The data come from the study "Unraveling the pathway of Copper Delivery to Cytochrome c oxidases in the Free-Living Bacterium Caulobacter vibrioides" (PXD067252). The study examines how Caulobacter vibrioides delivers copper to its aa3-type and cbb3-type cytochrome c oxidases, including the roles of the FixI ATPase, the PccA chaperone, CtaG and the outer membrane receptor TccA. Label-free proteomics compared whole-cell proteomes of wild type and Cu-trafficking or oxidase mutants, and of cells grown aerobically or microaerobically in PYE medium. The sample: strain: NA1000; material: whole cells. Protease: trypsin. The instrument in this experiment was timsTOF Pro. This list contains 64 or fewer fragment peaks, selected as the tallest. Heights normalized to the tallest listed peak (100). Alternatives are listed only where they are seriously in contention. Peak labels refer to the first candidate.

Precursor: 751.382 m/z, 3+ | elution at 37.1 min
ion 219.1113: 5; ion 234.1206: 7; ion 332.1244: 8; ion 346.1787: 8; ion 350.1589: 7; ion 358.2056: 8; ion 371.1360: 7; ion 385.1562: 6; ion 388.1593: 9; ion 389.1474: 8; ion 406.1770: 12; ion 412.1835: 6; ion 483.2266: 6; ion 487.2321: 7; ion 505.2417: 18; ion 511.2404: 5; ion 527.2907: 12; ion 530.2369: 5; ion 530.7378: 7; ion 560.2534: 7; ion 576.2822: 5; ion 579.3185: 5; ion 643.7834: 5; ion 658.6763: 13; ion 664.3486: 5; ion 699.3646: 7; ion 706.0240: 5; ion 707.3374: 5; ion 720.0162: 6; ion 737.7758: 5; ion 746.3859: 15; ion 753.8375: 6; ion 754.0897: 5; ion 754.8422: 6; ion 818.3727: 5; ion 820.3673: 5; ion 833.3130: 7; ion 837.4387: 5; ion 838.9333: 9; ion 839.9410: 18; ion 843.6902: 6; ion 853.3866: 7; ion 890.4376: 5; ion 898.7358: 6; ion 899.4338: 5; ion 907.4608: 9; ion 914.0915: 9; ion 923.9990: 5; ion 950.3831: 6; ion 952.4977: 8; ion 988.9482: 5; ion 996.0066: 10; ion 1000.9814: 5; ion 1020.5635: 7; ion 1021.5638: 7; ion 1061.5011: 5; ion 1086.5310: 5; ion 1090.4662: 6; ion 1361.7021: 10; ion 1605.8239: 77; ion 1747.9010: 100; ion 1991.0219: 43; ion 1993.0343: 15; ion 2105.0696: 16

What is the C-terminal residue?
Arginine, R.

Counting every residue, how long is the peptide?
Its length is 22 residues.

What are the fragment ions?
y5 at 527.2907; y7 +TA at 699.3646; y9 +AH at 907.4608; y10 +L at 1020.5635; y11^2 +H at 579.3185; y13 +FG at 1361.7021; y15 +PF at 1605.8239; y16^2 +A at 838.9333; y17 +A at 1747.9010; y18^2 +V at 923.9990; y19^2 +G at 952.4977; y20 +S at 1991.0219; y20^2 at 996.0066; y20^3 at 664.3486; y21 +N at 2105.0696; b4 at 406.1770; b5 +V at 505.2417; b6 +A at 576.2822; y9-17 at 890.4376; y14-17^2 at 746.3859; b3-17 at 332.1244; b4-18 at 388.1593; b4-17 at 389.1474; b5-18 at 487.2321; a2 at 234.1206; y10 iso1 at 1021.5638

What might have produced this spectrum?
FNSGVAAPFFGHLAHTAPGPTR, confident